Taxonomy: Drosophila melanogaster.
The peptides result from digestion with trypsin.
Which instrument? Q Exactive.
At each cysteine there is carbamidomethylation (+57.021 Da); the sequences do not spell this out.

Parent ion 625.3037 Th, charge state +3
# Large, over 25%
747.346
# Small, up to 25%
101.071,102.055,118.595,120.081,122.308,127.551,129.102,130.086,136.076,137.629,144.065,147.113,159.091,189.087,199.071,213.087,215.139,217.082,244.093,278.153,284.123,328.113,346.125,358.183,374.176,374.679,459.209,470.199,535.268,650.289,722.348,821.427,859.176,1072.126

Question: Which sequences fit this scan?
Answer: DTELAQINELPDAWMK
Posterior probability: 99%
Alternative assignments: none

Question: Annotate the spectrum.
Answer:
m/z 747.35: y6
m/z 328.11: b3-H2O
m/z 199.07: b2-H2O
m/z 102.06: Imm-E
m/z 129.10: y1-H2O
m/z 217.08: b2
m/z 346.13: b3
m/z 147.11: y1
m/z 189.09: a2
m/z 535.27: y4
m/z 459.21: b4
m/z 284.12: int(PDA)
m/z 650.29: y5
m/z 470.20: int(PDAW)
m/z 244.09: int(NE)
m/z 101.07: Imm-Q
m/z 159.09: Imm-W
m/z 130.09: y1-NH3
m/z 374.18: y6^2
m/z 213.09: int(PD)
m/z 278.15: y2

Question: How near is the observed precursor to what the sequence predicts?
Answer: Computed m/z 625.3049, giving -1.9 ppm error.

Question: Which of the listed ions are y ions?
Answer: y1, y2, y4, y5 and y6.